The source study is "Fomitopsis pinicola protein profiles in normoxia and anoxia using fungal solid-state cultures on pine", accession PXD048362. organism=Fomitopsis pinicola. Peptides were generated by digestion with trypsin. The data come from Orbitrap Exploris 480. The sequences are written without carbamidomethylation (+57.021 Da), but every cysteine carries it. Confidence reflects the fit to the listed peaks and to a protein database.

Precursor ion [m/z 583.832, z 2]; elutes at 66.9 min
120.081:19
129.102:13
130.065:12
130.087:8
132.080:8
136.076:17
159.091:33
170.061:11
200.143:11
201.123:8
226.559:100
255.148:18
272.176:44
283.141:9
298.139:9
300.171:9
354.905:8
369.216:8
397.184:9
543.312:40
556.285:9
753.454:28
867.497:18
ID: WLNPLPEAVK (prob. 90%)
PTMs: none
Elemental formula: C56H87N13O14
Residues the ladder does not order: W1-L2, P4-L5, P6-K10
Marked peaks:
ion	m/z
y5	543.312
y7	753.454
y8	867.497
b2	300.171
y1-H2O	129.102
y1-NH3	130.087
b3-NH3	397.184
a2	272.176
internal PEA	298.139
W immonium	159.091